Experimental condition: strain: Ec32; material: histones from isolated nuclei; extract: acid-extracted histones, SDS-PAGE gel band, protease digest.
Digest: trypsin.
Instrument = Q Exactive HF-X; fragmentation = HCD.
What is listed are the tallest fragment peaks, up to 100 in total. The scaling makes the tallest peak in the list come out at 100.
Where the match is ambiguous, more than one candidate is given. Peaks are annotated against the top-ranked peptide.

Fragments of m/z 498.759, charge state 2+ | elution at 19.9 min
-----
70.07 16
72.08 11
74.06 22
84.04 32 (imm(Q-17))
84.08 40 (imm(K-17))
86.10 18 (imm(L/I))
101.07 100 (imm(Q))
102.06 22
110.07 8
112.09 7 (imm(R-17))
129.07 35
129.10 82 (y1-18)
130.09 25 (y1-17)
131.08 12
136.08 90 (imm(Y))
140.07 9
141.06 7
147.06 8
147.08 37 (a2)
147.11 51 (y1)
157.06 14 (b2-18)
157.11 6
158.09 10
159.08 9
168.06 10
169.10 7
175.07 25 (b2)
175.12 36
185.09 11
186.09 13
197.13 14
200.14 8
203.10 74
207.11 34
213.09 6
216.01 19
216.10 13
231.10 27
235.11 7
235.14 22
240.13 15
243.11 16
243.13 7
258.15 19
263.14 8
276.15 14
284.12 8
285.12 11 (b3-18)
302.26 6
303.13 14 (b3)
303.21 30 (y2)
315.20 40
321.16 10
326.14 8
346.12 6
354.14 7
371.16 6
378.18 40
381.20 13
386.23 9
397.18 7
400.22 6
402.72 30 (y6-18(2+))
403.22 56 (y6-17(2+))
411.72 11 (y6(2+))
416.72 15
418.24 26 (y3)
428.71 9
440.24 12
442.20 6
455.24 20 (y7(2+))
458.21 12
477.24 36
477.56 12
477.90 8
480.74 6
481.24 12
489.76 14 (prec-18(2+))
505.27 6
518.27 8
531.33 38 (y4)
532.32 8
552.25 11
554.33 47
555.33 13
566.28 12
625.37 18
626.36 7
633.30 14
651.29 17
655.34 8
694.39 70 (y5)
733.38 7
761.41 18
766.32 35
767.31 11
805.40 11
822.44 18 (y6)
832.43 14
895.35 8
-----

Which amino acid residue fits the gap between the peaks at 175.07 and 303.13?
Gap of 128.06 observed, consistent with residue mass 128.06 for glutamine (Q).

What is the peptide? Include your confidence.
SSQYLDRK
Confidence: very high

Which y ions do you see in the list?
y1, y2, y3, y4, y5, y6 and y7.